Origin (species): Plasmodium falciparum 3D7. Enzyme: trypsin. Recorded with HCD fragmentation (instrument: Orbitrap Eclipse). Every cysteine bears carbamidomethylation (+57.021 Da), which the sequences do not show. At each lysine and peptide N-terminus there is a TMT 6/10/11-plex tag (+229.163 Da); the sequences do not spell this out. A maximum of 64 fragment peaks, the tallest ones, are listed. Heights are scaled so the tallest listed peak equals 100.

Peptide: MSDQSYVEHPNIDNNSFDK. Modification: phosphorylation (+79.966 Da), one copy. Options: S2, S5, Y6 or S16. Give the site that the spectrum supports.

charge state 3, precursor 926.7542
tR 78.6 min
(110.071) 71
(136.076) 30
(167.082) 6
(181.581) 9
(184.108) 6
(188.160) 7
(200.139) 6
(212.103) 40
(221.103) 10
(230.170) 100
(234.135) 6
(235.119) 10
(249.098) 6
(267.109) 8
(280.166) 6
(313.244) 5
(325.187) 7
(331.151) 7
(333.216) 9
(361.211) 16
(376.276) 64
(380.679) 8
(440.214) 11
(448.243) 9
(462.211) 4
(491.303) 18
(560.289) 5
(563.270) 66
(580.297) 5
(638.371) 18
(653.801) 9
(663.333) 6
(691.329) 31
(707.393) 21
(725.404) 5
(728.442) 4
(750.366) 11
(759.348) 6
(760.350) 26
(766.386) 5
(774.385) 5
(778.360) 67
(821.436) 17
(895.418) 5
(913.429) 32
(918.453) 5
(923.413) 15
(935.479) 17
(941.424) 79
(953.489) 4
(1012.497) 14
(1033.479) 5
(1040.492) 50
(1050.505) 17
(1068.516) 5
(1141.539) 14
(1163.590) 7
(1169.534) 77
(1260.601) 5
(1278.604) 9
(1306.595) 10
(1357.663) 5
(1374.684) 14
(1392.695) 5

b6+ at 941.424, b7+ at 1040.492 and b8+ at 1169.534: consistent with S16, not with Y6. It is S16, and not S5, that fits b5+ at 778.360, b6+ at 941.424 and b8+ at 1169.534. b5+ at 778.360, b6+ at 941.424 and b8+ at 1169.534 will fit S16 but will not fit S2. Assigned site S16: MSDQSYVEHPNIDNNS(ph)FDK.

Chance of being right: 99%
Peak identities: H immonium = 110.071, Y immonium = 136.076, internal PN-CO = 184.108, internal PN = 212.103, tag ion = 230.170, internal HP = 235.119, internal EH-H2O = 249.098, internal EH = 267.109, internal PNI = 325.187, a1+ = 333.216, b1+ = 361.211, y1+ = 376.276, internal PNID = 440.214, b2+ = 448.243, y2+ = 491.303, b3+ = 563.270, y3+ = 638.371, b9++ = 653.801, a4+ = 663.333, b4+ = 691.329, y4-H3PO4+ = 707.393, a5+ = 750.366, b11++ = 759.348, b5-H2O+ = 760.350, b5+ = 778.360, y5-H3PO4+ = 821.436, a6+ = 913.429, b6-H2O+ = 923.413, y6-H3PO4+ = 935.479, b6+ = 941.424, a7+ = 1012.497, b7+ = 1040.492, y7-H3PO4+ = 1050.505, a8+ = 1141.539, y8-H3PO4+ = 1163.590, b8+ = 1169.534, a9+ = 1278.604, b9+ = 1306.595, y10-H3PO4+ = 1374.684